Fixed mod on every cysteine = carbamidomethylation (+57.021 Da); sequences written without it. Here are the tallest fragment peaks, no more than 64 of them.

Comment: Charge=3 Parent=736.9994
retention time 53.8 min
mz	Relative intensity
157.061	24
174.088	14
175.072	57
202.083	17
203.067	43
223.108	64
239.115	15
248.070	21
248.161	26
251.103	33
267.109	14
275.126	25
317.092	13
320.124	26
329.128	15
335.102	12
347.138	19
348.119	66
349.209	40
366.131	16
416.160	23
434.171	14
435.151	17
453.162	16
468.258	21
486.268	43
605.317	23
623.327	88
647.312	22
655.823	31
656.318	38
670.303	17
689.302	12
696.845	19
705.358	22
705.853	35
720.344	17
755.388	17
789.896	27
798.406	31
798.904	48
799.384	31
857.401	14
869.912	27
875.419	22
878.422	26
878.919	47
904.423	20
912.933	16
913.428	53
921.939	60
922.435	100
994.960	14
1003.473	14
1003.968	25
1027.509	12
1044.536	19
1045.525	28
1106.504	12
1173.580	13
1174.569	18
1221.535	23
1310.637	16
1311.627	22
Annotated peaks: 248.16 is y2, 349.21 is y3, 486.27 is y4, 623.33 is y5, 875.42 is y7, 1045.53 is y9, 1174.57 is y10, 1311.63 is y11, 656.32 is y11^2+, 705.85 is y12^2+, 755.39 is y13^2+, 798.90 is y14^2+, 878.92 is y15^2+, 922.44 is y16^2+, 1003.97 is y17^2+, 203.07 is b2, 366.13 is b3, 453.16 is b4, 468.26 is y4-H2O, 605.32 is y5-H2O, 720.34 is y6-H2O, 857.40 is y7-H2O, 1027.51 is y9-H2O, 647.31 is y11-H2O^2+, 696.85 is y12-H2O^2+, 789.90 is y14-H2O^2+, 869.91 is y15-H2O^2+, 913.43 is y16-H2O^2+, 994.96 is y17-H2O^2+, 348.12 is b3-H2O, 435.15 is b4-H2O, 175.07 is a2, 223.11 is int. SY-CO, 239.12 is int. HT, 248.07 is int. SC, 251.10 is int. SY, 267.11 is int. HE, 275.13 is int. HH, 317.09 is int. SCS-H2O, 329.13 is int. CSV-H2O, 335.10 is int. SCS, 347.14 is int. CSV, 434.17 is int. SCSV
Call: N(+0.98)SYSCSVVHEGLHN(+0.98)HHTTK
Estimated confidence: 0.70
Other candidates: NSYSCSVVHEGLHN(+0.98)HHTTK as its M+1 isotope, 0.30
Neutral mass: 2207.976 Da

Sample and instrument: Digestion protease: trypsin. Which instrument and fragmentation? Q Exactive HF and HCD.